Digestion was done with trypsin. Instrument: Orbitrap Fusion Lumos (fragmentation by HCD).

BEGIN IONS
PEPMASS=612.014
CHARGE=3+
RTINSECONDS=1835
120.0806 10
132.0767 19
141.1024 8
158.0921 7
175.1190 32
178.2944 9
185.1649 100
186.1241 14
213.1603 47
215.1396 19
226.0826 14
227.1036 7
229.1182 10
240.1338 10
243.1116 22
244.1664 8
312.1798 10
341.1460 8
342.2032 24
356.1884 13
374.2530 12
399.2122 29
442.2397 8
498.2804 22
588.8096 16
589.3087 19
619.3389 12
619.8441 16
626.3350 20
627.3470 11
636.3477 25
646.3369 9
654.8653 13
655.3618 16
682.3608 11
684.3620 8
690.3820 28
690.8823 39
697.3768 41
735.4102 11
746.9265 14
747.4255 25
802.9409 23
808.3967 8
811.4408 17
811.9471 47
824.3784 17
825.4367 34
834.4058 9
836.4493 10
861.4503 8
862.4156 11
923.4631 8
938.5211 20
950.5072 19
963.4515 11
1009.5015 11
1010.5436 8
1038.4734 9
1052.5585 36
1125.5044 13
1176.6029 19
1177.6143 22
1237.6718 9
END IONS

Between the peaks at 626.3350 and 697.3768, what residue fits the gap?
Taking the difference yields 71.0418, in agreement with alanine (A), residue mass 71.0371.

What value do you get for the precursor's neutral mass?
The expression (m/z − 1.00728) × 3 evaluates to 1833.020 Da.

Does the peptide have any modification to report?
Yes, as follows: carbamidomethylation on K7.

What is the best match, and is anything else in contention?
LVEIAAK(cam)NLQAQVSHR, 90%

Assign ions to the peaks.
y1-NH3 158.0921, y1 175.1190, a2 185.1649, b2 213.1603, internal VE 229.1182, y2 312.1798, b3 342.2032, y3 399.2122, internal AAK(cam)N 442.2397, y4 498.2804, y10++ 619.3389, y10++ M+1 619.8441, y5 626.3350, y11++ 654.8653, y11++ M+1 655.3618, y12++ 690.3820, y12++ M+1 690.8823, y6 697.3768, y13++ 746.9265, y13++ M+1 747.4255, y14-NH3++ 802.9409, y7-NH3 808.3967, y14++ 811.4408, y7 825.4367, y8 938.5211, y9 1052.5585, y10 1237.6718